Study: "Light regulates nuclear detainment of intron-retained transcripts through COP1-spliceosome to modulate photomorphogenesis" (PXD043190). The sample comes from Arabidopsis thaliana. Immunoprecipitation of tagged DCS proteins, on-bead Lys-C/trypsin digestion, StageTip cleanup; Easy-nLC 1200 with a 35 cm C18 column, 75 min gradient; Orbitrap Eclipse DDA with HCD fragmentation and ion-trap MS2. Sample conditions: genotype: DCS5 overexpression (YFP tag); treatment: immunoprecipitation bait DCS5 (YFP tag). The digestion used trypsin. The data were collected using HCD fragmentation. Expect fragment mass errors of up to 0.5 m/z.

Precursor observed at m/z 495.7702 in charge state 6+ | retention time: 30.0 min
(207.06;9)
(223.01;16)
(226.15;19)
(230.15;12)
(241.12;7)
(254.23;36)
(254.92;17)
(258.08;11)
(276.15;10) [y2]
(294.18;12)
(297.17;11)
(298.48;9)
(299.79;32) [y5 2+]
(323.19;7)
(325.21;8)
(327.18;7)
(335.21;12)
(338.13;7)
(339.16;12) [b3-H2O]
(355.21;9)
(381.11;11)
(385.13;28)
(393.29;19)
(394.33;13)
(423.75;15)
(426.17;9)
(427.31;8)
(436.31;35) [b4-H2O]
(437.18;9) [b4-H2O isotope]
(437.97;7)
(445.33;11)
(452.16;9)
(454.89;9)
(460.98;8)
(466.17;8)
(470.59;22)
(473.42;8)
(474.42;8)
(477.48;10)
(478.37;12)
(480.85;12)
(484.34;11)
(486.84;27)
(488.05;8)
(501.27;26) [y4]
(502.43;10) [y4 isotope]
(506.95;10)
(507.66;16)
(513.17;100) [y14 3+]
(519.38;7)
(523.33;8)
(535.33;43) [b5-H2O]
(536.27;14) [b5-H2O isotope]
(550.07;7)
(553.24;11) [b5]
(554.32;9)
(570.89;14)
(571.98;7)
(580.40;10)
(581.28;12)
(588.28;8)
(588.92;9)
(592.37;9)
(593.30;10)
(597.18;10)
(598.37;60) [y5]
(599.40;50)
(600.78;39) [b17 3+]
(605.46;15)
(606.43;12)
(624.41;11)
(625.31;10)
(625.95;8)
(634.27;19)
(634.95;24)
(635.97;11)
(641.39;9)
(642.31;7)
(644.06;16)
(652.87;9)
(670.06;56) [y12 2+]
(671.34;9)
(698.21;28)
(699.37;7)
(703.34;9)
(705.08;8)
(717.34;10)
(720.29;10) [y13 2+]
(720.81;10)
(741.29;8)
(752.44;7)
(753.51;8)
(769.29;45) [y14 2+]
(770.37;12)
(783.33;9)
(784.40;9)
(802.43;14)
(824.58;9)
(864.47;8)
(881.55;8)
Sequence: EVKPVPTKPVTQEPTAPKEDEAPPKEK
Estimated probability: 0.99
Modified residues: none
Elemental formula: C132H217N33O44
Monoisotopic mass: 2968.5757 Da
Error: +0.6 ppm
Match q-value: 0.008
Neutral mass: 2968.578 Da